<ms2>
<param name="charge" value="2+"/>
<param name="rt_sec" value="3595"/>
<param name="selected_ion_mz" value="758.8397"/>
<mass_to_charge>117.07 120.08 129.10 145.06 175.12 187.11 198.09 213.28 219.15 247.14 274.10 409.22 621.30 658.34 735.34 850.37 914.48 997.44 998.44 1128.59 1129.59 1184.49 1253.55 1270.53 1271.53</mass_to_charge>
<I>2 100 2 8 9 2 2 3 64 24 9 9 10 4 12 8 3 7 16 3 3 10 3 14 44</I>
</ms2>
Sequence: FVSGEFDNPDSFR
Confidence in the match: 0.99
Molecular formula: C68H93N17O23; Calculated monoisotopic mass: 1515.6630 Da; Error: +1.2 ppm; Backbone bonds with an ion: 7 of 12
Peak labels: y1 = 175.12 | y3 = 409.22 | y5 = 621.30 | y6 = 735.34 | y7 = 850.37 | y8 = 997.44 | y11 = 1270.53 | b2 = 247.14 | a2 = 219.15 | SG-CO internal = 117.07 | SG internal = 145.06 | VS internal = 187.11 | SGE internal = 274.10 | F immonium = 120.08

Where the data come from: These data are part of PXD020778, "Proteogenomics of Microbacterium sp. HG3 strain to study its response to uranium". The sample is from Microbacterium sp. Sample conditions: strain: HG3. Enzyme used for proteolysis: trypsin. The instrument used was Q Exactive HF.